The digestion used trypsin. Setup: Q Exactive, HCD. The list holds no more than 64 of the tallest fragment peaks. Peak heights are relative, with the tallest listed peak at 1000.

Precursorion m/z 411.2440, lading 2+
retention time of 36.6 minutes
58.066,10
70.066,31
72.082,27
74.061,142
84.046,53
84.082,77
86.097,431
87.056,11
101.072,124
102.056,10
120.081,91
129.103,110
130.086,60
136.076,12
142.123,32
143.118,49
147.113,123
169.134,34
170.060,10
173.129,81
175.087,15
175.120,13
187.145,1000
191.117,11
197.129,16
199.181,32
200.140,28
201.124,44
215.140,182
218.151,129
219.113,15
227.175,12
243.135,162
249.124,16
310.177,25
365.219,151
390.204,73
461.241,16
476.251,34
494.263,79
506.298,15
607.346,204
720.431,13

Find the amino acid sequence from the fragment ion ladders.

Precursor m/z 411.2440, charge 2+, neutral mass 820.473 Da.

y series, read from the C-terminus, starting from water plus a proton (19.018):
y1 147.113: +128.095 = K
y2 218.151: +71.038 = A
y3 365.219: +147.068 = F
y4 494.263: +129.044 = E
y5 607.346: +113.083 = L/I
y6 720.431: +113.085 = L/I
From the end of the y ladder to the whole peptide (MH+): 101.05 = T

The match is TLIEFAK (calculated mass 820.469 Da). Telling L from I takes more than these masses.

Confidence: confident, 99%
Peaks accounted for: a(2) 187.145 | immonium L/I 86.097 | y(5) 607.346 | b(2) 215.140 | int. IE 243.135 | y(3) 365.219 | a(1) 74.061 | y(2) 218.151 | y(1) 147.113 | y(1)-H2O 129.103 | immonium F 120.081 | y(4) 494.263 | immonium K-NH3 84.082 | int. IEF 390.204 | y(1)-NH3 130.086 | immonium E-H2O 84.046 | y(2)-NH3 201.124 | y(4)-H2O 476.251 | int. LI-CO 199.181 | y(2)-H2O 200.140 | int. IEFA 461.241 | b(2)-H2O 197.129 | int. FA 219.113 | y(6) 720.431 | int. LI 227.175 | int. FA-CO 191.117 | immonium E 102.056